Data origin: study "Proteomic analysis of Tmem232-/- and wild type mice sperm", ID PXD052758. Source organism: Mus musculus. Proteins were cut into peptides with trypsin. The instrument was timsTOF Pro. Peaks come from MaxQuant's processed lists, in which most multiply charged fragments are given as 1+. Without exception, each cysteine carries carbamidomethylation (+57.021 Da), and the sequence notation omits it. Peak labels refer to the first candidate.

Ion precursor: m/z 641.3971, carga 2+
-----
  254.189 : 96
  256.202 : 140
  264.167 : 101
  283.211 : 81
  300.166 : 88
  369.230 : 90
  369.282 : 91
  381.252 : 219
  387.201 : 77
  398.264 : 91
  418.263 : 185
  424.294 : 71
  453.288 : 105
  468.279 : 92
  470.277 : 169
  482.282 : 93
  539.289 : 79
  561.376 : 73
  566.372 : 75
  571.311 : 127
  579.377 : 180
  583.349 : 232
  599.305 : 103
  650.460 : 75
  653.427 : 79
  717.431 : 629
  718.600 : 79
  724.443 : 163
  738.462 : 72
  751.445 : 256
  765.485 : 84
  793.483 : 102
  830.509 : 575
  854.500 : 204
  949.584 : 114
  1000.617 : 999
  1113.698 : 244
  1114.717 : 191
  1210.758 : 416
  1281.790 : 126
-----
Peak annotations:
418.26,y4
717.43,y6
830.51,y7
1000.62,y9
1113.70,y10
1210.76,y11
751.45,b7
264.17,b3-H2O
254.19,a3
1281.79,p
387.20,int(WLS)
470.28,int(GLLW)
Candidate peptides:
1. APLGLLWLSLAK, probability 99%
Mods: none
Precursor error: -4.7 ppm
Matched intensity: 55%
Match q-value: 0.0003
Taxon: Mus musculus
Observed mass: 1280.780 Da